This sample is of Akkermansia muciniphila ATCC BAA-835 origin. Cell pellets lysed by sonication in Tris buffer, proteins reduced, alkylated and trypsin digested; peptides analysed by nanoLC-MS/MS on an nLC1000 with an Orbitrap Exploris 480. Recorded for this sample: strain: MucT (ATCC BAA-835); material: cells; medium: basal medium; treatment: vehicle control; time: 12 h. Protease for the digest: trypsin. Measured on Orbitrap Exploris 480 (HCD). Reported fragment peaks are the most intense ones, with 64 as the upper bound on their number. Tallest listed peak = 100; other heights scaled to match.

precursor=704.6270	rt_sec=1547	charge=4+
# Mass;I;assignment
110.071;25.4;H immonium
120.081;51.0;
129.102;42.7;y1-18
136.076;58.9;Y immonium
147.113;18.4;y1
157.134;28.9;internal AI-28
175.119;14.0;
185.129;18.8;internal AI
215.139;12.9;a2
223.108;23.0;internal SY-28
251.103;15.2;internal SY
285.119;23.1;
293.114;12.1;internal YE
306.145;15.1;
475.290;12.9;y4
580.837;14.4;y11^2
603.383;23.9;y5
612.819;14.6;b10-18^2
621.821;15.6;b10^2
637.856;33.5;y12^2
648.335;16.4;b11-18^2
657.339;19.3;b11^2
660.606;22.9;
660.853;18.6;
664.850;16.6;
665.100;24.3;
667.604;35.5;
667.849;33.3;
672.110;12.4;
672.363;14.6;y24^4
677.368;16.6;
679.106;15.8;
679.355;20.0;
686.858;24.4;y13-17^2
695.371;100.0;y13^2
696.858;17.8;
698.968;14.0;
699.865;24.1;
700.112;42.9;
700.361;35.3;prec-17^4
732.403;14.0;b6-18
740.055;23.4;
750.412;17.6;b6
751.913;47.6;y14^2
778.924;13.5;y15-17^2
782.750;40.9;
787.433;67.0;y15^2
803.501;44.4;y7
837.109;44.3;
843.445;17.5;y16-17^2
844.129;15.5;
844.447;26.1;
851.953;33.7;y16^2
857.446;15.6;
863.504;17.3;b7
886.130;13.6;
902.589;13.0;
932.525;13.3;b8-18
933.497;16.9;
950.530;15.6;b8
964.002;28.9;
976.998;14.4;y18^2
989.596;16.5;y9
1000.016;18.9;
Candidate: ELKHELLSYEAIDNGNSVTVKQSIK
Assignment confidence: very strong
Intensity explained: 58%; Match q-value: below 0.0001; Protein's organism: Akkermansia muciniphila; Order taken from the database: L2-L6, G15-N16, S17-V18, T19-V20, Q22-I24